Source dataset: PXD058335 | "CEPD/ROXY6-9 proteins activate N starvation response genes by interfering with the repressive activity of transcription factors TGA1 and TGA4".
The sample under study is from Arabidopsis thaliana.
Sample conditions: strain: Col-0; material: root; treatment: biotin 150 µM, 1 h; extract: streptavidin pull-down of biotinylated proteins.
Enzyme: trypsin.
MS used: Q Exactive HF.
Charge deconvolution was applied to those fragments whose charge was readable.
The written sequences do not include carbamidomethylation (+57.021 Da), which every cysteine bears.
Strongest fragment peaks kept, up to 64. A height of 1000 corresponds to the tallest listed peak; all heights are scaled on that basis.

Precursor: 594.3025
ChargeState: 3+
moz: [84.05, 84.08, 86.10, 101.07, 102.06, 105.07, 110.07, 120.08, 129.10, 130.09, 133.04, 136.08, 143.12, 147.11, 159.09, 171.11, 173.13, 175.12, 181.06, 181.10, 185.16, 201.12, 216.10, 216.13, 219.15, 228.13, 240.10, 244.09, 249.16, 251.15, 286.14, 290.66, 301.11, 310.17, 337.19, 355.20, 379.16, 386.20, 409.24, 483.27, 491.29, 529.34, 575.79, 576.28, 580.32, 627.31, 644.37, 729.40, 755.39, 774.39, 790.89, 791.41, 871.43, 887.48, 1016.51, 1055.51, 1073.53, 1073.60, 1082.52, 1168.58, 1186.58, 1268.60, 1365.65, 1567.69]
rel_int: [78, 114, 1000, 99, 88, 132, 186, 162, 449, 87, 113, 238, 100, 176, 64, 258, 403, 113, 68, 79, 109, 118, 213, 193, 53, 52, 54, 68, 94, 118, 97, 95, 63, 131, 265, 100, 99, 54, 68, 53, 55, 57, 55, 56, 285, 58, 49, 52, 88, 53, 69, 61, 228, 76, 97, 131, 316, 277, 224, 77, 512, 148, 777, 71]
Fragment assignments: 84.05 [immonium E-H2O], 84.08 [immonium K-NH3], 86.10 [immonium L/I], 101.07 [immonium Q], 102.06 [immonium E], 110.07 [immonium H], 159.09 [immonium W], 173.13 [a2], 175.12 [y1], 201.12 [b2], 529.34 [y4], 644.37 [y5], 790.89 [y13 2+], 1082.52 [y9], 1268.60 [y10], 1365.65 [b12]
Likeliest peptide: SLSKPWGEDHDLQLR (very strong)
Elemental formula: C78H121N23O25
Theoretical neutral mass: 1779.8904 Da
Precursor mass error: -2.7 ppm
Share of listed intensity explained: 36%
Precursor neutral mass: 1779.886 Da